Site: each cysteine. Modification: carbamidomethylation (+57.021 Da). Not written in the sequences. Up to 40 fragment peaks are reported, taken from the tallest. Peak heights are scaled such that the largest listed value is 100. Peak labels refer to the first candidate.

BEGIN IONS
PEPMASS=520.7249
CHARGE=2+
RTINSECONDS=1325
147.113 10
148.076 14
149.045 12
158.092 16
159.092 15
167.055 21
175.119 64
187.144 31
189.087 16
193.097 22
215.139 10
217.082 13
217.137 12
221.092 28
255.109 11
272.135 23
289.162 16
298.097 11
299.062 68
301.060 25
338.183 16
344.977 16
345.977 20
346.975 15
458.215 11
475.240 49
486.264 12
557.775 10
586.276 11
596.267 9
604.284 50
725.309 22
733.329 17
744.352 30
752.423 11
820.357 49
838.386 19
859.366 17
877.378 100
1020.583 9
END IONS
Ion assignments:
175.119 y1+
289.162 y2+
475.240 y3+
604.284 y4+
733.329 y5+
820.357 y6+
877.378 y7+
221.092 b2+
158.092 y1-NH3+
272.135 y2-NH3+
458.215 y3-NH3+
586.276 y4-H2O+
859.366 y7-H2O+
193.097 a2+
189.087 int(SE-CO)
217.082 int(SE)
159.092 immonium W
Plausible peptides:
1. YGSEEWNR: 99%
Formula: C45H61N13O16 | Monoisotopic mass: 1039.4359 Da | Share of listed intensity explained: 55% | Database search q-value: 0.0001 | Observed mass: 1039.435 Da

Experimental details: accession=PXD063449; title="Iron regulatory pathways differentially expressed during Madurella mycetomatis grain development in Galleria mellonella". organism=Madurella mycetomatis. Sample details: strain: MM55; material: mycelia; treatment: iron limitation; time: 7 days; medium: iron-deplete yeast nitrogen base with glucose and glutamine, pH 6.5; extract: SDS lysate, FASP tryptic digest. The protein sample was treated with trypsin for digestion. The spectra come from Q Exactive, and fragmentation was by HCD.